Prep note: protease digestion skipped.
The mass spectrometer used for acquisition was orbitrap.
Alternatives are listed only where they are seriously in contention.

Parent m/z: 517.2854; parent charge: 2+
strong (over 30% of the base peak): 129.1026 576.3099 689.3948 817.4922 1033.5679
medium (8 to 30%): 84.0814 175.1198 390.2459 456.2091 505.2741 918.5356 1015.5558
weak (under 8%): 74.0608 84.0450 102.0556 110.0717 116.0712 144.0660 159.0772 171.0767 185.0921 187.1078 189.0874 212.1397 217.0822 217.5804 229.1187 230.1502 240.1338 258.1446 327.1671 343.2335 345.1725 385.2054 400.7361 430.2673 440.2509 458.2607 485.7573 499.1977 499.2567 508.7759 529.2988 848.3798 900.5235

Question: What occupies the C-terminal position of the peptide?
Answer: R, arginine.

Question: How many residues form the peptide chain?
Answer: 9 residues.

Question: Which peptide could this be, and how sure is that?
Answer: DTKIADSKR - confident

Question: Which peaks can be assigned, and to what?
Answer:
74.0608 imm. T
84.0814 imm. K-NH3
175.1198 y1+
189.0874 a2+
212.1397 TK-H2O internal
217.0822 b2+
230.1502 TK internal
327.1671 b3-H2O+
343.2335 TKI internal
390.2459 y3+
400.7361 y7-NH3++
430.2673 a4+
440.2509 b4-H2O+
458.2607 b4+
505.2741 y4+
508.7759 p-NH3++
529.2988 b5+
576.3099 y5+
689.3948 y6+
817.4922 y7+
900.5235 y8-H2O+
918.5356 y8+
1033.5679 p+

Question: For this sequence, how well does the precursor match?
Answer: Compared with the calculated m/z (517.2855), the error amounts to -0.1 ppm.

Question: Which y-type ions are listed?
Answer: y1, y3, y4, y5, y6, y7 and y8.

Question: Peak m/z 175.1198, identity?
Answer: The ion at m/z 175.1198 is y1+, corresponding to the last residue (R), charge 1+.

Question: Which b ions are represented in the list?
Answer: b2, b4 and b5.